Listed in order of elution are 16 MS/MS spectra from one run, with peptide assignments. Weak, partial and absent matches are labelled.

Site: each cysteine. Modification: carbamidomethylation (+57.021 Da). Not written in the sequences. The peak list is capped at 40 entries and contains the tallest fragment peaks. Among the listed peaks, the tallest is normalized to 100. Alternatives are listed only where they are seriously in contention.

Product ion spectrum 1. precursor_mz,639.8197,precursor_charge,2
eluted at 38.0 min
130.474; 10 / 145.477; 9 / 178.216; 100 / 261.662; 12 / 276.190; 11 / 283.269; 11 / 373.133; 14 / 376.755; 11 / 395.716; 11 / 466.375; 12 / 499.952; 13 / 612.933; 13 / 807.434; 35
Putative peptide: NEEVPGYTK(+114.04)K
Estimated confidence: 50%
Could also be: NEEVPGYTKK(+114.04), probability 5%
Localization is not certain.
Assignments (best match):
130.474; 10 = unknown / 145.477; 9 = unknown / 178.216; 100 = unknown / 261.662; 12 = unknown / 276.190; 11 = unknown / 283.269; 11 = unknown / 373.133; 14 = b3 / 376.755; 11 = unknown / 395.716; 11 = y6-NH3(2+) / 466.375; 12 = unknown / 499.952; 13 = unknown / 612.933; 13 = unknown / 807.434; 35 = y6

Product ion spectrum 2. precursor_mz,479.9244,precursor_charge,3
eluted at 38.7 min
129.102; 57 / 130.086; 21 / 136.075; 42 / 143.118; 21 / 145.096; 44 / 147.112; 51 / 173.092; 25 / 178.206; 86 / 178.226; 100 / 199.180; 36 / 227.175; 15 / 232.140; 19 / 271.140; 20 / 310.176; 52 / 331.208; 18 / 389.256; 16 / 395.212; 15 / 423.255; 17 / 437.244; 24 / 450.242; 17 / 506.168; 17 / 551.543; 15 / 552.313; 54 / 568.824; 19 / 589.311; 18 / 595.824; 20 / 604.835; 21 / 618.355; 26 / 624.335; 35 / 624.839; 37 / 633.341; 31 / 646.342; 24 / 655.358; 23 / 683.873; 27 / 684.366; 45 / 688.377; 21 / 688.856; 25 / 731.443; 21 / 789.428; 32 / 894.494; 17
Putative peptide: ATEK(+114.04)DKVEIYK
Estimated confidence: 95%
Could also be: ATEKDK(+114.04)VEIYK, probability 5%
Localization is not certain.
Modified residues: a diglycine remnant of ubiquitin on K4 | Cleavages seen: 8 of 10
Assignments (best match):
129.102; 57 = y1-H2O / 130.086; 21 = y1-NH3 / 136.075; 42 = immonium Y / 143.118; 21 = unknown / 145.096; 44 = a2 / 147.112; 51 = y1 / 173.092; 25 = b2 / 178.206; 86 = unknown / 178.226; 100 = unknown / 199.180; 36 = unknown / 227.175; 15 = unknown / 232.140; 19 = unknown / 271.140; 20 = unknown / 310.176; 52 = y2 / 331.208; 18 = unknown / 389.256; 16 = unknown / 395.212; 15 = unknown / 423.255; 17 = y3 / 437.244; 24 = unknown / 450.242; 17 = unknown / 506.168; 17 = unknown / 551.543; 15 = unknown / 552.313; 54 = y4 / 568.824; 19 = y8(2+) / 589.311; 18 = unknown / 595.824; 20 = unknown / 604.835; 21 = unknown / 618.355; 26 = unknown / 624.335; 35 = y9-H2O(2+) / 624.839; 37 = y9-NH3(2+) / 633.341; 31 = y9(2+) / 646.342; 24 = b10(2+) / 655.358; 23 = unknown / 683.873; 27 = y10(2+) / 684.366; 45 = unknown / 688.377; 21 = unknown / 688.856; 25 = unknown / 731.443; 21 = unknown / 789.428; 32 = unknown / 894.494; 17 = y7

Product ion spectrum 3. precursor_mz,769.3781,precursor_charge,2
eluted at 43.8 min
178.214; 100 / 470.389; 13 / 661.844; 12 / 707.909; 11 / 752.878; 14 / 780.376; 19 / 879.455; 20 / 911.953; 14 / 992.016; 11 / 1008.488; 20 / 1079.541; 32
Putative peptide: TDK(+114.04)AEVVNGYEAK
Estimated confidence: 90%
Modified residues: a diglycine remnant of ubiquitin on K3 | Cleavages seen: 4 of 12
Assignments:
178.214; 100 = unknown / 470.389; 13 = unknown / 661.844; 12 = unknown / 707.909; 11 = unknown / 752.878; 14 = unknown / 780.376; 19 = y7 / 879.455; 20 = y8 / 911.953; 14 = unknown / 992.016; 11 = unknown / 1008.488; 20 = y9 / 1079.541; 32 = y10

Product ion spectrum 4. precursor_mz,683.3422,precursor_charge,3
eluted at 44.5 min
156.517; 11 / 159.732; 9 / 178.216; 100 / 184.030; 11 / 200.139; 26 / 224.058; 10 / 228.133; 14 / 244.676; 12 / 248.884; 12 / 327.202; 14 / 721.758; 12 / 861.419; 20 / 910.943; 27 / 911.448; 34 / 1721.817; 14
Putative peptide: NLVVK(+114.04)ENCSPKEEPYK
Estimated confidence: 35%
Could also be: NLVVKENCSPK(+114.04)EEPYK, probability 20%; NLVVKENCSPKEEPYK(+114.04), probability 5%
Localization is not certain.
Assignments (best match):
156.517; 11 = unknown / 159.732; 9 = unknown / 178.216; 100 = unknown / 184.030; 11 = unknown / 200.139; 26 = a2 / 224.058; 10 = unknown / 228.133; 14 = b2 / 244.676; 12 = unknown / 248.884; 12 = unknown / 327.202; 14 = b3 / 721.758; 12 = unknown / 861.419; 20 = y13(2+) / 910.943; 27 = y14(2+) / 911.448; 34 = y14(2+) iso1 / 1721.817; 14 = y13

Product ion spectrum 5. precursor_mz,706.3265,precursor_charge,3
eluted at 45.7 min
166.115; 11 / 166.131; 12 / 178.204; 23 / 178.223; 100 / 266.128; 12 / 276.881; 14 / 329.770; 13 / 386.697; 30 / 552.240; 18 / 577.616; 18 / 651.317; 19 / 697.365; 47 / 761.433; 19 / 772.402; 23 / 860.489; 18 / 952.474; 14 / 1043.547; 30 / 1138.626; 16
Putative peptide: AGEEHYNCISALHK(+114.04)SMR
Estimated confidence: 60%
Assignments:
166.115; 11 = unknown / 166.131; 12 = unknown / 178.204; 23 = unknown / 178.223; 100 = unknown / 266.128; 12 = unknown / 276.881; 14 = unknown / 329.770; 13 = unknown / 386.697; 30 = y5(2+) / 552.240; 18 = unknown / 577.616; 18 = unknown / 651.317; 19 = unknown / 697.365; 47 = unknown / 761.433; 19 = unknown / 772.402; 23 = y5 / 860.489; 18 = unknown / 952.474; 14 = unknown / 1043.547; 30 = y8 / 1138.626; 16 = y9-H2O

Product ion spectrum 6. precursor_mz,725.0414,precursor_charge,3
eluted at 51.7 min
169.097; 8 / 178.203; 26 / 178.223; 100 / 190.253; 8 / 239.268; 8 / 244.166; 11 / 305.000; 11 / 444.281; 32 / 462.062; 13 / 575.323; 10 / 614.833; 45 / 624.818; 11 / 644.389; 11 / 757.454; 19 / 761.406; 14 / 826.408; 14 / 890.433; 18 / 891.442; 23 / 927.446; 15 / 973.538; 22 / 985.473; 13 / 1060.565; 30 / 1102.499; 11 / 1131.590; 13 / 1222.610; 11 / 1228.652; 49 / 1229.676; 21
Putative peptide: QNQTTAISTPASSEISK(+114.04)APK
Estimated confidence: 90%
Modified residues: a diglycine remnant of ubiquitin on K17 | Cleavages seen: 6 of 19
Assignments:
169.097; 8 = unknown / 178.203; 26 = unknown / 178.223; 100 = unknown / 190.253; 8 = unknown / 239.268; 8 = unknown / 244.166; 11 = y2 / 305.000; 11 = unknown / 444.281; 32 = unknown / 462.062; 13 = unknown / 575.323; 10 = unknown / 614.833; 45 = y11(2+) / 624.818; 11 = unknown / 644.389; 11 = unknown / 757.454; 19 = y6 / 761.406; 14 = unknown / 826.408; 14 = b8-H2O / 890.433; 18 = unknown / 891.442; 23 = unknown / 927.446; 15 = b9-H2O / 973.538; 22 = y8 / 985.473; 13 = unknown / 1060.565; 30 = y9 / 1102.499; 11 = unknown / 1131.590; 13 = y10 / 1222.610; 11 = unknown / 1228.652; 49 = y11 / 1229.676; 21 = unknown

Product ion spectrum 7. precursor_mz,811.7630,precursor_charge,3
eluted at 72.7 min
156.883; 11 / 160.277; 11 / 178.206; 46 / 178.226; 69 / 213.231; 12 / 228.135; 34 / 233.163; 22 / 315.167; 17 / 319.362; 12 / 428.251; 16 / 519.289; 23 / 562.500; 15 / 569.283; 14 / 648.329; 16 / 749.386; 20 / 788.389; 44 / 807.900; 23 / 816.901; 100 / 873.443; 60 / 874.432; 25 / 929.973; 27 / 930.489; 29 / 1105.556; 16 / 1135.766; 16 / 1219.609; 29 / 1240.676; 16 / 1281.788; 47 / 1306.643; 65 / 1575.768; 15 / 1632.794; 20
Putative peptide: LFNSLLLGPTASNNK(+114.04)TEGSSLR
Estimated confidence: 90%
Modified residues: a diglycine remnant of ubiquitin on K15 | Cleavages seen: 10 of 21
Assignments:
156.883; 11 = unknown / 160.277; 11 = unknown / 178.206; 46 = unknown / 178.226; 69 = unknown / 213.231; 12 = unknown / 228.135; 34 = unknown / 233.163; 22 = a2 / 315.167; 17 = internal NSL / 319.362; 12 = unknown / 428.251; 16 = internal NSLL / 519.289; 23 = y5 / 562.500; 15 = unknown / 569.283; 14 = unknown / 648.329; 16 = y6 / 749.386; 20 = y7 / 788.389; 44 = y14(2+) / 807.900; 23 = y15-H2O(2+) / 816.901; 100 = y15(2+) / 873.443; 60 = y16(2+) / 874.432; 25 = unknown / 929.973; 27 = y17(2+) / 930.489; 29 = unknown / 1105.556; 16 = y9 / 1135.766; 16 = unknown / 1219.609; 29 = y10 / 1240.676; 16 = unknown / 1281.788; 47 = unknown / 1306.643; 65 = y11 / 1575.768; 15 = y14 / 1632.794; 20 = y15

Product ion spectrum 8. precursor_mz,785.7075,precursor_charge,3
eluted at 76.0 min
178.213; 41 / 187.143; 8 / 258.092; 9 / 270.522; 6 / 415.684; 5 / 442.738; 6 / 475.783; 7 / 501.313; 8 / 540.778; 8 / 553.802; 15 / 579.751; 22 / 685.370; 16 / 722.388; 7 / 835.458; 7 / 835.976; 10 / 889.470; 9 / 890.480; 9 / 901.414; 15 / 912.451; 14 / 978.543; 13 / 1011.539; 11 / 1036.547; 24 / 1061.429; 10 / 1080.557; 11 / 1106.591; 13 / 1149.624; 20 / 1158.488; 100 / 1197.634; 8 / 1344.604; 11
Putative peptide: K(+114.04)PVVDCVVSVPCFYTDAER
Estimated confidence: 90%
Modified residues: a diglycine remnant of ubiquitin on K1 | Cleavages seen: 5 of 18
Assignments:
178.213; 41 = unknown / 187.143; 8 = unknown / 258.092; 9 = internal PC / 270.522; 6 = unknown / 415.684; 5 = unknown / 442.738; 6 = unknown / 475.783; 7 = unknown / 501.313; 8 = unknown / 540.778; 8 = b9-H2O(2+) / 553.802; 15 = unknown / 579.751; 22 = y9(2+) / 685.370; 16 = unknown / 722.388; 7 = unknown / 835.458; 7 = unknown / 835.976; 10 = unknown / 889.470; 9 = unknown / 890.480; 9 = unknown / 901.414; 15 = y7 / 912.451; 14 = b7 / 978.543; 13 = unknown / 1011.539; 11 = b8 / 1036.547; 24 = unknown / 1061.429; 10 = y8 / 1080.557; 11 = b9-H2O / 1106.591; 13 = unknown / 1149.624; 20 = unknown / 1158.488; 100 = y9 / 1197.634; 8 = b10 / 1344.604; 11 = y11

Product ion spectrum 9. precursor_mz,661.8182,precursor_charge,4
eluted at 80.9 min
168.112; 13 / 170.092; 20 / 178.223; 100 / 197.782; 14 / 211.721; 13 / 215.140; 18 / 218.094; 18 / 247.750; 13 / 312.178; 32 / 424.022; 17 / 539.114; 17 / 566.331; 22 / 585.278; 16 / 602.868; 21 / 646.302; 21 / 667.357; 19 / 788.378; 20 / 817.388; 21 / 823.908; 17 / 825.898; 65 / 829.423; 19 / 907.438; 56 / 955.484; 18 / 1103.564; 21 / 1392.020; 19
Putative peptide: NMLTEELYGNTFQLYK(+114.04)SADHR
Estimated confidence: 90%
Modified residues: a diglycine remnant of ubiquitin on K16 | Cleavages seen: 5 of 20
Assignments:
168.112; 13 = unknown / 170.092; 20 = unknown / 178.223; 100 = unknown / 197.782; 14 = unknown / 211.721; 13 = unknown / 215.140; 18 = unknown / 218.094; 18 = a2 / 247.750; 13 = unknown / 312.178; 32 = y2 / 424.022; 17 = unknown / 539.114; 17 = unknown / 566.331; 22 = unknown / 585.278; 16 = y5 / 602.868; 21 = unknown / 646.302; 21 = unknown / 667.357; 19 = unknown / 788.378; 20 = y12-H2O(2+) / 817.388; 21 = y13-NH3(2+) / 823.908; 17 = unknown / 825.898; 65 = y13(2+) / 829.423; 19 = unknown / 907.438; 56 = y14(2+) / 955.484; 18 = unknown / 1103.564; 21 = y8 / 1392.020; 19 = unknown

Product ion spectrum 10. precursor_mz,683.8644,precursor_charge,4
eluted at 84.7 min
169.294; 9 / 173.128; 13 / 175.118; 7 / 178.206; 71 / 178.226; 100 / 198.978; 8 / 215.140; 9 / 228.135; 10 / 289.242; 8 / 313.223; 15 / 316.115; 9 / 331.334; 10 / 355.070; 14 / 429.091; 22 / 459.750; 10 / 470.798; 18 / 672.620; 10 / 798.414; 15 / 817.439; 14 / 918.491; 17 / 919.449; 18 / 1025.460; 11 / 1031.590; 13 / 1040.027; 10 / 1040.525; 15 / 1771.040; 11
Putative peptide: GLGILSLK(+114.04)QQEMM(+15.99)AALTDAIQDKK
Estimated confidence: 30%
Could also be: GLGILSLK(+114.04)QQEM(+15.99)MAALTDAIQDKK, probability 30%
Localization is not certain.
Assignments (best match):
169.294; 9 = unknown / 173.128; 13 = unknown / 175.118; 7 = unknown / 178.206; 71 = unknown / 178.226; 100 = unknown / 198.978; 8 = unknown / 215.140; 9 = unknown / 228.135; 10 = b3 / 289.242; 8 = unknown / 313.223; 15 = unknown / 316.115; 9 = unknown / 331.334; 10 = unknown / 355.070; 14 = unknown / 429.091; 22 = unknown / 459.750; 10 = y8(2+) / 470.798; 18 = unknown / 672.620; 10 = unknown / 798.414; 15 = unknown / 817.439; 14 = y7 / 918.491; 17 = y8 / 919.449; 18 = unknown / 1025.460; 11 = unknown / 1031.590; 13 = y9 / 1040.027; 10 = y17(2+) / 1040.525; 15 = y17(2+) iso1 / 1771.040; 11 = unknown

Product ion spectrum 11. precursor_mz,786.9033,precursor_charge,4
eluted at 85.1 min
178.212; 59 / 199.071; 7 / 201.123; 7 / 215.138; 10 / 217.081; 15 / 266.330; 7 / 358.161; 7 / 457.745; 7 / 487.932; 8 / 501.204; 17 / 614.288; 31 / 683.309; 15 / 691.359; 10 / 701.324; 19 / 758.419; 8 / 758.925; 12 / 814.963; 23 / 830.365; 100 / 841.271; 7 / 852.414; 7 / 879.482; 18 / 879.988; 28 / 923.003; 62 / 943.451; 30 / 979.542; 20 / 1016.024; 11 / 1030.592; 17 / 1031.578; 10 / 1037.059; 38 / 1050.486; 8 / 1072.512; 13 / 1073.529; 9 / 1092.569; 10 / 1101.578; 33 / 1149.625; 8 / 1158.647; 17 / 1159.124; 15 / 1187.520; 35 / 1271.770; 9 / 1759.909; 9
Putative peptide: RNDDISELEDLSELEDLKDAKLQTLK(+114.04)
Estimated confidence: 70%
Could also be: RNDDISELEDLSELEDLKDAK(+114.04)LQTLK, probability 25%
Localization is not certain.
Assignments (best match):
178.212; 59 = unknown / 199.071; 7 = internal SE-H2O / 201.123; 7 = internal IS / 215.138; 10 = internal TL / 217.081; 15 = internal SE / 266.330; 7 = unknown / 358.161; 7 = internal LED / 457.745; 7 = unknown / 487.932; 8 = unknown / 501.204; 17 = b4 / 614.288; 31 = b5 / 683.309; 15 = b6-H2O / 691.359; 10 = unknown / 701.324; 19 = b6 / 758.419; 8 = y12(2+) / 758.925; 12 = y12(2+) iso1 / 814.963; 23 = y13(2+) / 830.365; 100 = b7 / 841.271; 7 = unknown / 852.414; 7 = unknown / 879.482; 18 = y14(2+) / 879.988; 28 = y14(2+) iso1 / 923.003; 62 = y15(2+) / 943.451; 30 = b8 / 979.542; 20 = y16(2+) / 1016.024; 11 = unknown / 1030.592; 17 = y8 / 1031.578; 10 = unknown / 1037.059; 38 = y17(2+) / 1050.486; 8 = unknown / 1072.512; 13 = unknown / 1073.529; 9 = unknown / 1092.569; 10 = y18-H2O(2+) / 1101.578; 33 = y18(2+) / 1149.625; 8 = y19-NH3(2+) / 1158.647; 17 = unknown / 1159.124; 15 = unknown / 1187.520; 35 = b10 / 1271.770; 9 = y10 / 1759.909; 9 = unknown

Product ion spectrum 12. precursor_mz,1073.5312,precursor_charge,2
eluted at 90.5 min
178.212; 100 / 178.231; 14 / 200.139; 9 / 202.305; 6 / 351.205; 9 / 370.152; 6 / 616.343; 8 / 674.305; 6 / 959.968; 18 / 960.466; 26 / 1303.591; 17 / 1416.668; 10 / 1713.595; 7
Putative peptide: NLPYK(+114.04)ITAEEMYDIFGK
Estimated confidence: 90%
Modified residues: a diglycine remnant of ubiquitin on K5 | Cleavages seen: 4 of 16
Assignments:
178.212; 100 = unknown / 178.231; 14 = unknown / 200.139; 9 = a2 / 202.305; 6 = unknown / 351.205; 9 = y3 / 370.152; 6 = unknown / 616.343; 8 = internal LPYK(+114.04) / 674.305; 6 = unknown / 959.968; 18 = y15(2+) / 960.466; 26 = y15(2+) iso1 / 1303.591; 17 = y11 / 1416.668; 10 = y12 / 1713.595; 7 = unknown

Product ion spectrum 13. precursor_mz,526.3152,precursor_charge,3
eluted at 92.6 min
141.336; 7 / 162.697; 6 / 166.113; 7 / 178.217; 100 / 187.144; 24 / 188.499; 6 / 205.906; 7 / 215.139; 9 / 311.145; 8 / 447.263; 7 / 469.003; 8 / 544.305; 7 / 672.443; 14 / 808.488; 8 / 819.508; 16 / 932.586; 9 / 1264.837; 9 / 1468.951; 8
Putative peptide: TLTTDILFGLLK(+114.04)K
Estimated confidence: 80%
Could also be: TLTTDILFGLLKK(+114.04), probability 10%
Localization is not certain.
Assignments (best match):
141.336; 7 = unknown / 162.697; 6 = unknown / 166.113; 7 = unknown / 178.217; 100 = unknown / 187.144; 24 = a2 / 188.499; 6 = unknown / 205.906; 7 = unknown / 215.139; 9 = b2 / 311.145; 8 = unknown / 447.263; 7 = unknown / 469.003; 8 = unknown / 544.305; 7 = unknown / 672.443; 14 = y5 / 808.488; 8 = unknown / 819.508; 16 = y6 / 932.586; 9 = y7 / 1264.837; 9 = unknown / 1468.951; 8 = unknown

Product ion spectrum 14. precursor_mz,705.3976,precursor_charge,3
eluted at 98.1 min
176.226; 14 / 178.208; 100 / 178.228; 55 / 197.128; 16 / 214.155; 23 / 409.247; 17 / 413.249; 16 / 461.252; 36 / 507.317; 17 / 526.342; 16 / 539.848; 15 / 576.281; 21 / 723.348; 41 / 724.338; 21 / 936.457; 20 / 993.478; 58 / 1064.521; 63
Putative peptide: QLALVK(+114.04)GLLAGNVFDWGAK
Estimated confidence: 90%
Modified residues: a diglycine remnant of ubiquitin on K6 | Cleavages seen: 6 of 18
Assignments:
176.226; 14 = unknown / 178.208; 100 = unknown / 178.228; 55 = unknown / 197.128; 16 = unknown / 214.155; 23 = a2 / 409.247; 17 = b4-NH3 / 413.249; 16 = unknown / 461.252; 36 = y4 / 507.317; 17 = unknown / 526.342; 16 = unknown / 539.848; 15 = unknown / 576.281; 21 = y5 / 723.348; 41 = y6 / 724.338; 21 = unknown / 936.457; 20 = y8 / 993.478; 58 = y9 / 1064.521; 63 = y10

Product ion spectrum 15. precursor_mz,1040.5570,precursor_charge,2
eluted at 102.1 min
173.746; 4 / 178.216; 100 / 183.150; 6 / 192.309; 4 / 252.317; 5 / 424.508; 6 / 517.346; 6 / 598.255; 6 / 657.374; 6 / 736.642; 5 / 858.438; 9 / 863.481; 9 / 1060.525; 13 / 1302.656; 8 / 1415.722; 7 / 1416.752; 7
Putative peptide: (-17.03)-QMLPIVLK(+114.04)MAGDQVANVR
Estimated confidence: 60%
Assignments:
173.746; 4 = unknown / 178.216; 100 = unknown / 183.150; 6 = unknown / 192.309; 4 = unknown / 252.317; 5 = unknown / 424.508; 6 = unknown / 517.346; 6 = unknown / 598.255; 6 = unknown / 657.374; 6 = unknown / 736.642; 5 = unknown / 858.438; 9 = y8 / 863.481; 9 = unknown / 1060.525; 13 = y10 / 1302.656; 8 = y11 / 1415.722; 7 = y12 / 1416.752; 7 = unknown

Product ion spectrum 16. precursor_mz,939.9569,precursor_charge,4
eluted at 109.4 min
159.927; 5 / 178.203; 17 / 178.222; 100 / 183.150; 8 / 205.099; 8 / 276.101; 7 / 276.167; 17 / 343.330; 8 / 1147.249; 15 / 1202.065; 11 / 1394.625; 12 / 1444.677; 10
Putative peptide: GFDPLLNLVLDGTIEYMRDPDDQYK(+114.04)LTEDTR
Estimated confidence: 60%
Assignments:
159.927; 5 = unknown / 178.203; 17 = unknown / 178.222; 100 = unknown / 183.150; 8 = unknown / 205.099; 8 = b2 / 276.101; 7 = unknown / 276.167; 17 = y2 / 343.330; 8 = unknown / 1147.249; 15 = unknown / 1202.065; 11 = unknown / 1394.625; 12 = y22(2+) / 1444.677; 10 = unknown

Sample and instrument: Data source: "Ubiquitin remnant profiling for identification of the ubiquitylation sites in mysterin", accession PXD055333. Sample: Homo sapiens. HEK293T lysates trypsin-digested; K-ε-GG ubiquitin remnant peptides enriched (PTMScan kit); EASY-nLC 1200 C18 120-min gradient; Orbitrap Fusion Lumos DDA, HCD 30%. Sample details: strain: HEK293T; material: cells; genotype: mysterin RING finger mutant (H4014N) overexpression; extract: K-ε-GG ubiquitin remnant peptide enrichment. Cleaved with trypsin. Instrument used: Orbitrap Fusion Lumos. Fragmentation used: HCD.